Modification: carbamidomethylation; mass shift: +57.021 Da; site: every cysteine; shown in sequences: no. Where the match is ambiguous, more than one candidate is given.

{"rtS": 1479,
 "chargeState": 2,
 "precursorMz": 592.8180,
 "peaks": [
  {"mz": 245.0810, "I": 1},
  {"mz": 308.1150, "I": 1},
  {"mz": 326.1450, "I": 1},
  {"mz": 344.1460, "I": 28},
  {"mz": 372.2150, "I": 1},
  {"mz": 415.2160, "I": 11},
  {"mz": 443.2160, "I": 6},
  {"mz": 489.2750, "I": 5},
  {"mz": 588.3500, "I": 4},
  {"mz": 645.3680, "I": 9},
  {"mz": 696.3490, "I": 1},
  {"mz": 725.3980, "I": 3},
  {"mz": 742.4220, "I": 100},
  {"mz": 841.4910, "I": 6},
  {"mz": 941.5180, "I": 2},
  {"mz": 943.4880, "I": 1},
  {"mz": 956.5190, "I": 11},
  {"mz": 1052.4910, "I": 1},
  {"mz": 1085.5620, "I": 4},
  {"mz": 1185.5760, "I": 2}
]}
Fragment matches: 489.2750 -> y4, 588.3500 -> y5 +V, 645.3680 -> y6 +G, 742.4220 -> y7 +P, 841.4910 -> y8 +V, 956.5190 -> y9 +D, 1085.5620 -> y10 +E, 344.1460 -> b3 +VED, 443.2160 -> b4 +V, 725.3980 -> y7-NH3
Possible peptides:
- VEDVPGVTVNR: 99%
Mods: none
Error: +1.5 ppm
Matched intensity: 89%
Bonds covered: 7 of 10
Observed mass: 1183.621 Da
Order taken from the database: T8-R11

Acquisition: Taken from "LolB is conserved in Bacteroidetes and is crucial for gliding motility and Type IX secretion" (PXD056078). This one is from Flavobacterium johnsoniae. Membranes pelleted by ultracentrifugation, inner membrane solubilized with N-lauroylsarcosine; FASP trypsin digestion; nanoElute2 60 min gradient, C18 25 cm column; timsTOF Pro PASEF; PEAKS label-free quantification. The peptides come from proteins digested with trypsin. Measured on timsTOF Pro.